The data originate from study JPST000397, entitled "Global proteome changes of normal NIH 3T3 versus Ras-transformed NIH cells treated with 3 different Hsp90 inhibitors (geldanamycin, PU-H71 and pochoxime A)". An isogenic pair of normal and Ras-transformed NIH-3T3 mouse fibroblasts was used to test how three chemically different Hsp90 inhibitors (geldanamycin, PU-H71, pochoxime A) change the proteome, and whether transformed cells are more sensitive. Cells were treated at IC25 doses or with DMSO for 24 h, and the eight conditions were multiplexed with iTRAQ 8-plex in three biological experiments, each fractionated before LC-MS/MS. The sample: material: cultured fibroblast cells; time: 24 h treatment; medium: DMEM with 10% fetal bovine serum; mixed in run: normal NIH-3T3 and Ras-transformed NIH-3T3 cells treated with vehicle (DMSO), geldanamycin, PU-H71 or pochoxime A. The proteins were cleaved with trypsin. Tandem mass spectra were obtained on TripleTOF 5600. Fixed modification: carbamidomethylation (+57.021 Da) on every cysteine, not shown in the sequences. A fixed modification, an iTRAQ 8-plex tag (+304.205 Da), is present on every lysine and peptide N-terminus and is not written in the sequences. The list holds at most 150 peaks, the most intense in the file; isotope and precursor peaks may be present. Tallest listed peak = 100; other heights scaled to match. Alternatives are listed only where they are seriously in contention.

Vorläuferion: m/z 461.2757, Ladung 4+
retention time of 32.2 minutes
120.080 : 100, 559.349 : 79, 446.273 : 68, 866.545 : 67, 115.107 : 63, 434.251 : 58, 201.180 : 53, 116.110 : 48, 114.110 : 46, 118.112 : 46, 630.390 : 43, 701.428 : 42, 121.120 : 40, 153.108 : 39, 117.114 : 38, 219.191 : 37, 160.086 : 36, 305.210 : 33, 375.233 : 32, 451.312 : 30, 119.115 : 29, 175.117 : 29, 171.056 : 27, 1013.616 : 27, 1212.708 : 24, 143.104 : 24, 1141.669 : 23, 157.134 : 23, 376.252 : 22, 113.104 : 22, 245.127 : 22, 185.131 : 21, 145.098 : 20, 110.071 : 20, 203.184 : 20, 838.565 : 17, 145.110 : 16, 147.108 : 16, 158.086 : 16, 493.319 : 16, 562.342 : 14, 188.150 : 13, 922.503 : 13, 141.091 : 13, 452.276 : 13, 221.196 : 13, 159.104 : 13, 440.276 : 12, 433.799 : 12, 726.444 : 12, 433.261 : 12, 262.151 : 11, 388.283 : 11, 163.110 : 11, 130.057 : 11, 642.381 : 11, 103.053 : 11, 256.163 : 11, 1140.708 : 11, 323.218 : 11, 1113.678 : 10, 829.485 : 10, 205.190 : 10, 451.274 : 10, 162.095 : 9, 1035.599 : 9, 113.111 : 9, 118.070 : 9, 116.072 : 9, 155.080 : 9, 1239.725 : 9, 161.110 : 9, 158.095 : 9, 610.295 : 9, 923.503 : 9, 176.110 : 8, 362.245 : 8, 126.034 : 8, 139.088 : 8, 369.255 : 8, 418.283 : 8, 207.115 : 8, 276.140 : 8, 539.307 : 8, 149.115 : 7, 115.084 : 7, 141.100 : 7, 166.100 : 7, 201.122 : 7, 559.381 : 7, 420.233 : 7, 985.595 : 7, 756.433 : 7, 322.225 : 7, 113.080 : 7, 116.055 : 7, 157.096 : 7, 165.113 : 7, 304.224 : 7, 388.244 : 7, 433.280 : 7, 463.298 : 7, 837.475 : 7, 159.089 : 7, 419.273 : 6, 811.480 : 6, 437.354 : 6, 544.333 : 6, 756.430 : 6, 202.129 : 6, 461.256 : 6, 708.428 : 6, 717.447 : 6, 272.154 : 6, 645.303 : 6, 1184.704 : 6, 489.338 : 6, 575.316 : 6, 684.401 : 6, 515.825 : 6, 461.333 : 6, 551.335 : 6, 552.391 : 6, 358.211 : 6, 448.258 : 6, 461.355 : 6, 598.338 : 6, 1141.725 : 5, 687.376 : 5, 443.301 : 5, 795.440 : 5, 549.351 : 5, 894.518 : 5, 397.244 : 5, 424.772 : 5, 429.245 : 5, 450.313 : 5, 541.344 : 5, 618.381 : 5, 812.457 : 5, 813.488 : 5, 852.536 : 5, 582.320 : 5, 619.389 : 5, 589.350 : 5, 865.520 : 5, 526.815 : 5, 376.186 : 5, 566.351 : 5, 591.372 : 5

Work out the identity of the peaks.
reporter: 113.104
reporter: 113.111
reporter: 114.110
reporter: 115.107
reporter: 116.110
reporter: 117.114
reporter: 118.112
reporter: 119.115
reporter: 121.120
y_1-NH3: 158.095
y_1: 175.117
y_2-NH3: 245.127
int AAL: 256.163
y_2: 262.151
intact tag: 305.210
y_3-NH3: 358.211
y_3: 375.233
b_2-H2O++: 424.772
y_4-NH3: 429.245
b_1: 434.251
y_4: 446.273
y_5-H2O: 541.344
y_5: 559.349
b_4-H2O++: 562.342
b_5-NH3++: 598.338
y_6: 630.390
b_6++: 642.381
y_7-NH3: 684.401
y_7: 701.428
int KFQ: 708.428
y_8-H2O: 811.480
y_8-NH3: 812.457
y_8: 829.485
a_2: 838.565
b_2: 866.545
b_3: 1013.616
a_4: 1113.678
b_4: 1141.669
b_5: 1212.708

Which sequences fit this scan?
#1 EKFQAALALSR 90%

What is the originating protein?
KIF-binding protein (Kifbp, Q6ZPU9), residues 11 to 21.